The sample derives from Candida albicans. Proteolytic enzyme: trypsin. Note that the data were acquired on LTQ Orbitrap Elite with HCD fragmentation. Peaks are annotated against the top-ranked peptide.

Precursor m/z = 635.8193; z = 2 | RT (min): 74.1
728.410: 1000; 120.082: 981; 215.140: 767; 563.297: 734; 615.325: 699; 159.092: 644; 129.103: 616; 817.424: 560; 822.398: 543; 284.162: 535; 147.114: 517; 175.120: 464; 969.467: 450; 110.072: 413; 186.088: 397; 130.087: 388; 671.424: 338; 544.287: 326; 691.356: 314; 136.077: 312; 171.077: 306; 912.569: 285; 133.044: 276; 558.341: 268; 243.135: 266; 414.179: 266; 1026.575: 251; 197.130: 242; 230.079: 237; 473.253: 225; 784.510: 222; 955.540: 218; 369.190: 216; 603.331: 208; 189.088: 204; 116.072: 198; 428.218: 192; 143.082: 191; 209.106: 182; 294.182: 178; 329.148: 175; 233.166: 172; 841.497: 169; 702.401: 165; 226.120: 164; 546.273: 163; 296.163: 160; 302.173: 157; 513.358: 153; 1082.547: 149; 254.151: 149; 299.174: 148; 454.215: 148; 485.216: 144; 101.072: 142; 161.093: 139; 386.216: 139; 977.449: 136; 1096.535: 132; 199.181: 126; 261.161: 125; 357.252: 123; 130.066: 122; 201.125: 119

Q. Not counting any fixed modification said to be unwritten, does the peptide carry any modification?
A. No, none.

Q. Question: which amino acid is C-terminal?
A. Arginine [R].

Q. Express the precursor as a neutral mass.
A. Subtract 1.00728 from the m/z and multiply the result by 2: 1269.624 Da.

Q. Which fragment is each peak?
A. 175.120 y1 +R, 563.297 y4 +PQY, 691.356 y5 +Q, 822.398 y6 +M, 969.467 y7 +F, 1082.547 y8 +L, 189.088 b2 +ST, 302.173 b3 +L, 546.273 y4-NH3, 171.077 b2-H2O, 284.162 b3-H2O, 161.093 a2, 101.072 immonium Q, 120.082 immonium F, 136.077 immonium Y

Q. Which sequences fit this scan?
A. STLFMQPQYR
Estimated confidence: firm
Another precursor seems to contribute: EIANILAASPNR (2+), giving 243.135 b2, 386.216 y3, 428.218 b4, 473.253 y4, 544.287 y5, 615.325 y6, 728.410 y7, 841.497 y8, 955.540 y9, 1026.575 y10